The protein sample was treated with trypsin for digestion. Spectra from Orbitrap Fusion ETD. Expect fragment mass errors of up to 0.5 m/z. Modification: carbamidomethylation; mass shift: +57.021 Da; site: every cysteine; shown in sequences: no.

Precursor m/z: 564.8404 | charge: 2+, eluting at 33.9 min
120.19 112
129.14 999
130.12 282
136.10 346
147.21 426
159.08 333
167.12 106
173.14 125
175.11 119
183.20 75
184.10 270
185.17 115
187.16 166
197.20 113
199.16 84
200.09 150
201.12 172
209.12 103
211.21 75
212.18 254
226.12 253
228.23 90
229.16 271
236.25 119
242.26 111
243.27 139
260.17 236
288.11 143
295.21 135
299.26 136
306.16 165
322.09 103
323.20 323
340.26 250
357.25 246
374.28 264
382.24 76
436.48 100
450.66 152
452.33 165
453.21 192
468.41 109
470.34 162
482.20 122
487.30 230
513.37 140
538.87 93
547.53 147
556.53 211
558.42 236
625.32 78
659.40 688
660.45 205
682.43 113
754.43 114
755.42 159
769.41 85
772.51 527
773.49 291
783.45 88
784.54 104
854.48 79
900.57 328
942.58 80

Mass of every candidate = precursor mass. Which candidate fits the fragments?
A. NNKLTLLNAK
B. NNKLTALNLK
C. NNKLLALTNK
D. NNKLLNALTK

B, i.e. NNKLTALNLK.

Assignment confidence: high, 99%
Assignments: 147.21 (y1), 260.17 (y2), 374.28 (y3), 487.30 (y4), 558.42 (y5), 659.40 (y6), 772.51 (y7), 900.57 (y8), 229.16 (b2), 357.25 (b3), 470.34 (b4), 755.42 (b7), 129.14 (y1-H2O), 242.26 (y2-H2O), 211.21 (b2-H2O), 212.18 (b2-NH3), 340.26 (b3-NH3), 452.33 (b4-H2O), 453.21 (b4-NH3), 625.32 (b6-NH3), 201.12 (a2), 660.45 (y6 13C), 773.49 (y7 13C)